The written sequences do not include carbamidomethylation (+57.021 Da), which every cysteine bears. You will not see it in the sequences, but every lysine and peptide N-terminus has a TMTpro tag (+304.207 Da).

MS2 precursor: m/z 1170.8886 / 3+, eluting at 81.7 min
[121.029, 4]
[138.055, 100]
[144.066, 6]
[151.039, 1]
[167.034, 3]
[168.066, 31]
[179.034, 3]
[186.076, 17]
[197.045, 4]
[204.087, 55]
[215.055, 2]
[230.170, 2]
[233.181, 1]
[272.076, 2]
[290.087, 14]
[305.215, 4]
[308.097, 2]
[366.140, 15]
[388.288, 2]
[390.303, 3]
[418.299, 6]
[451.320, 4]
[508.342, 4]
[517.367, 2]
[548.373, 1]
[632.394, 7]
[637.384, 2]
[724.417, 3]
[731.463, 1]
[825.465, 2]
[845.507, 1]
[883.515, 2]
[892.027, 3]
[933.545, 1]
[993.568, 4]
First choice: IVDVN[+1726.5926]LTSEGK picked at isotope +1 (prob. 90%)
PTMs: an N-glycan of composition HexNAc3Hex5NeuGc1 on N5 | Elemental formula: C131[13C]14H243N19[15N]4O74 | Theoretical neutral mass: 3508.6310 Da
Peaks accounted for: {"138.06": "HexNAc fragment", "144.07": "HexNAc fragment", "168.07": "HexNAc-2H2O", "186.08": "HexNAc-H2O", "204.09": "HexNAc", "290.09": "NeuGc-H2O", "305.22": "tag ion", "308.10": "NeuGc", "366.14": "HexHexNAc", "390.30": "a1", "418.30": "b1", "451.32": "y1", "508.34": "y2", "517.37": "b2", "632.39": "b3", "637.38": "y3", "724.42": "y4", "731.46": "b4", "825.47": "y5", "845.51": "b5", "892.03": "Y0++", "993.57": "Y1++"}

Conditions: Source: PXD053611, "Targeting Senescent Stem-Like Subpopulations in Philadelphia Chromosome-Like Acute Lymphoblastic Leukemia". This sample is of Mus musculus origin. Cells were lysed, digested, desalted and labelled with TMT16, then pooled. The pool was separated by high-pH HPLC into 40 fractions concatenated to 20. Phosphopeptides were enriched with TiO2 and analysed on a Q Exactive HF. Sample details: run type: fraction series; material: leukemia cells from xenograft; health: CRLF2-rearranged Ph-like B-cell acute lymphoblastic leukemia; treatment: ruxolitinib in vivo; extract: TiO2 phosphopeptide enrichment; mixed channels: ruxolitinib 0, 3, 7, 28, 56 days in two xenograft models; fraction: 17. Digested with trypsin. Instrument: Q Exactive HF; fragmentation: HCD.